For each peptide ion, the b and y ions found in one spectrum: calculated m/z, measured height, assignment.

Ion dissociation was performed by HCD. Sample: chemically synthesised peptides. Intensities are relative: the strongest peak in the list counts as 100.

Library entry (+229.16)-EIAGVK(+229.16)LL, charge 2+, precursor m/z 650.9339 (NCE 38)
245.186 / 5% <y2>
359.213 / 100% <b1>
415.289 / 9% <y6^2+>
471.831 / 7% <y7^2+>
472.297 / 58% <b2>
528.845 / 68% <b6^2+>
543.334 / 38% <b3>
585.387 / 54% <b7^2+>
600.355 / 32% <b4>
602.444 / 25% <y3>
699.424 / 31% <b5>
701.512 / 6% <y4>
758.534 / 36% <y5>
829.571 / 45% <y6>
942.655 / 30% <y7>

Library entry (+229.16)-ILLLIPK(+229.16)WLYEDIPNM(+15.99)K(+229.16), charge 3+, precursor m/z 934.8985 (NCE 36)
343.254 / 58% <b1>
376.276 / 22% <y1>
456.338 / 50% <b2>
523.311 / 3% <y2>
569.422 / 71% <b3>
625.454 / 22% <b7^2+>
682.506 / 91% <b4>
718.494 / 37% <b8^2+>
734.407 / 41% <y4>
775.036 / 38% <b9^2+>
795.591 / 82% <b5>
847.491 / 16% <y5>
856.568 / 14% <b10^2+>
921.089 / 12% <b11^2+>
962.518 / 6% <y6>
978.602 / 100% <b12^2+>
1004.553 / 36% <y12^2+>
1035.144 / 35% <b13^2+>
1061.095 / 7% <y13^2+>
1091.560 / 8% <y7>
1117.637 / 4% <y14^2+>
1174.179 / 5% <y15^2+>
1230.721 / 13% <y16^2+>
1254.624 / 9% <y8>
1367.708 / 3% <y9>

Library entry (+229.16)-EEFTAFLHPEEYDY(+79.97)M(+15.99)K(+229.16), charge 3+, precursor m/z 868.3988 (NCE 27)
359.213 / 4% <b1>
376.276 / 9% <y1>
488.255 / 5% <b2>
523.311 / 4% <y2>
602.814 / 98% <b8^2+>
700.288 / 100% <y8^2+>
715.861 / 19% <b10^2+>
736.371 / 4% <b4>
766.341 / 22% <y3>
768.818 / 22% <y9^2+>
780.383 / 35% <b11^2+>
807.409 / 14% <b5>
825.360 / 4% <y10^2+>
861.914 / 15% <b12^2+>
881.368 / 13% <y4>
919.428 / 24% <b13^2+>
954.477 / 27% <b6>
1044.431 / 16% <y5>
1058.470 / 5% <y14^2+>
1067.561 / 64% <b7>
1173.474 / 5% <y6>
1204.620 / 37% <b8>
1399.569 / 42% <y8>

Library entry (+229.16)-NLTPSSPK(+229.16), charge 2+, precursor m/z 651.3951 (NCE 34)
344.213 / 34% <b1>
376.276 / 5% <y1>
457.297 / 38% <b2>
473.328 / 41% <y2>
558.345 / 77% <b3>
560.361 / 10% <y3>
647.393 / 6% <y4>
742.430 / 5% <b5>
744.445 / 100% <y5>
829.462 / 15% <b6>
845.493 / 28% <y6>
958.577 / 9% <y7>

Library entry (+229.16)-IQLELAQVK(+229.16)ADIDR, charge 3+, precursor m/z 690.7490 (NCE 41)
175.119 / 100% <y1>
290.146 / 7% <y2>
343.254 / 39% <b1>
403.230 / 62% <y3>
471.313 / 49% <b2>
518.257 / 8% <y4>
523.314 / 6% <y7^2+>
584.397 / 25% <b3>
589.294 / 11% <y5>
622.862 / 11% <y9^2+>
679.404 / 17% <y10^2+>
713.440 / 77% <b4>
741.476 / 11% <b9^2+>
743.925 / 9% <y11^2+>
800.467 / 10% <y12^2+>
826.524 / 35% <b5>
834.508 / 37% <b11^2+>
864.496 / 23% <y13^2+>
897.561 / 25% <b6>
946.552 / 13% <y6>
948.564 / 34% <b13^2+>
1025.619 / 16% <b7>
1045.620 / 10% <y7>
1124.688 / 12% <b8>
1173.679 / 8% <y8>
1244.716 / 20% <y9>
1357.800 / 14% <y10>
1486.843 / 13% <y11>
1599.927 / 7% <y12>

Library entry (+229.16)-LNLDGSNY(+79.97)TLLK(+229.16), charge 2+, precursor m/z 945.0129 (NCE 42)
343.254 / 66% <b1>
376.276 / 100% <y1>
457.297 / 79% <b2>
489.360 / 46% <y2>
570.381 / 19% <b3>
602.444 / 21% <y3>
685.408 / 69% <b4>
703.492 / 14% <y4>
742.430 / 11% <b5>
829.462 / 9% <b6>
943.505 / 13% <b7>
946.521 / 3% <y5>
1060.564 / 3% <y6>
1147.596 / 1% <y7>
1204.618 / 6% <y8>
1287.582 / 3% <b9>
1400.666 / 1% <b10>
1513.750 / 1% <b11>

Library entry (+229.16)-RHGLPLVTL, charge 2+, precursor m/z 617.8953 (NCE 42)
132.102 / 8% <y1>
233.150 / 20% <y2>
347.222 / 27% <b4^2+>
386.271 / 11% <b1>
395.748 / 100% <b5^2+>
452.290 / 72% <b6^2+>
501.824 / 15% <b7^2+>
523.330 / 2% <b2>
542.355 / 1% <y5>
552.348 / 2% <b8^2+>
580.352 / 6% <b3>
693.436 / 17% <b4>
790.489 / 2% <b5>
903.573 / 14% <b6>
1002.641 / 2% <b7>

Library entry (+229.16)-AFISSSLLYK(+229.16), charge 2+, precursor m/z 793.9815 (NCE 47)
301.207 / 100% <b1>
376.276 / 26% <y1>
448.276 / 55% <b2>
539.339 / 15% <y2>
561.360 / 16% <b3>
648.392 / 10% <b4>
652.423 / 5% <y3>
735.424 / 8% <b5>
765.507 / 1% <y4>
822.456 / 11% <b6>
852.539 / 1% <y5>
935.540 / 3% <b7>
1026.603 / 1% <y7>

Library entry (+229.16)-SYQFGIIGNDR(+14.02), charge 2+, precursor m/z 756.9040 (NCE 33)
189.135 / 100% <y1>
304.162 / 3% <y2>
317.202 / 34% <b1>
418.204 / 1% <y3>
475.226 / 15% <y4>
480.266 / 22% <b2>
588.310 / 13% <y5>
608.324 / 33% <b3>
701.394 / 4% <y6>
755.393 / 21% <b4>
758.416 / 26% <y7>
812.414 / 27% <b5>
905.484 / 22% <y8>
925.498 / 35% <b6>
1033.542 / 12% <y9>
1038.582 / 21% <b7>
1095.604 / 5% <b8>
1196.606 / 15% <y10>
1209.646 / 3% <b9>
1324.673 / 28% <b10>

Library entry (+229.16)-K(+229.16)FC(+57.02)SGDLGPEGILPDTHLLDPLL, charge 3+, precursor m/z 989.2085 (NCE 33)
245.186 / 5% <y2>
342.239 / 31% <y3>
447.767 / 3% <b3^2+>
457.266 / 8% <y4>
491.283 / 2% <b4^2+>
519.794 / 3% <b5^2+>
567.314 / 6% <y10^2+>
577.307 / 97% <b6^2+>
587.428 / 8% <b1>
623.856 / 2% <y11^2+>
633.849 / 30% <b7^2+>
662.360 / 53% <b8^2+>
710.887 / 6% <b9^2+>
775.408 / 42% <b10^2+>
803.919 / 87% <b11^2+>
820.493 / 3% <y7>
860.461 / 86% <b12^2+>
894.527 / 2% <b3>
917.003 / 100% <b13^2+>
921.540 / 8% <y8>
1023.043 / 12% <b15^2+>
1073.566 / 12% <b16^2+>
1133.620 / 14% <y10>
1142.096 / 4% <b17^2+>
1153.608 / 17% <b6>
1198.638 / 3% <b18^2+>
1246.704 / 5% <y11>
1266.692 / 12% <b7>
1312.693 / 9% <b20^2+>
1323.713 / 14% <b8>

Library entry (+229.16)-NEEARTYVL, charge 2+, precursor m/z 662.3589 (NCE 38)
132.102 / 10% <y1>
231.170 / 34% <y2>
344.213 / 40% <b1>
394.234 / 3% <y3>
415.222 / 58% <b5^2+>
465.746 / 28% <b6^2+>
473.256 / 48% <b2>
547.277 / 55% <b7^2+>
596.812 / 47% <b8^2+>
602.298 / 100% <b3>
651.382 / 9% <y5>
673.335 / 39% <b4>
722.420 / 66% <y6>
851.462 / 21% <y7>
980.505 / 16% <y8>
1093.548 / 5% <b7>

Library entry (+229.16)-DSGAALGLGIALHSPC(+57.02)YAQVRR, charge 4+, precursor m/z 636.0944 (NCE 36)
175.119 / 15% <y1>
345.197 / 3% <b1>
425.212 / 5% <y10^3+>
432.229 / 2% <b2>
486.586 / 4% <y12^3+>
489.251 / 8% <b3>
524.281 / 1% <y13^3+>
525.269 / 15% <y8^2+>
543.288 / 2% <y14^3+>
558.347 / 2% <y4>
560.288 / 43% <b4>
568.785 / 27% <y9^2+>
599.990 / 1% <y16^3+>
631.325 / 100% <b5>
637.315 / 38% <y10^2+>
693.857 / 23% <y11^2+>
729.375 / 65% <y12^2+>
744.409 / 23% <b6>
785.917 / 13% <y13^2+>
792.448 / 2% <y6>
801.430 / 76% <b7>
814.428 / 56% <y14^2+>
870.970 / 9% <y15^2+>
899.481 / 30% <y16^2+>
914.514 / 8% <b8>
956.023 / 2% <y17^2+>
971.536 / 29% <b9>
991.541 / 2% <y18^2+>
1049.531 / 8% <y8>
1084.620 / 2% <b10>
1136.563 / 5% <y9>
1155.657 / 3% <b11>
1273.622 / 1% <y10>

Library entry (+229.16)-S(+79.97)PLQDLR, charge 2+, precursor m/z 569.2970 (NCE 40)
175.119 / 18% <y1>
288.203 / 100% <y2>
397.169 / 15% <b1>
403.230 / 2% <y3>
531.289 / 2% <y4>
607.305 / 2% <b3>
644.373 / 1% <y5>
735.364 / 2% <b4>
741.425 / 14% <y6>
850.391 / 5% <b5>

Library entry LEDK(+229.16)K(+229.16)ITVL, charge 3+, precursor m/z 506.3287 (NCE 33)
132.102 / 10% <y1>
231.170 / 17% <y2>
243.134 / 14% <b2>
332.218 / 2% <y3>
358.161 / 4% <b3>
401.784 / 2% <y5^2+>
445.302 / 1% <y4>
536.842 / 100% <b5^2+>
580.413 / 8% <y6^2+>
593.384 / 58% <b6^2+>
637.926 / 27% <y7^2+>
643.908 / 53% <b7^2+>
693.442 / 17% <b8^2+>
702.447 / 13% <y8^2+>
715.419 / 3% <b4>
802.560 / 3% <y5>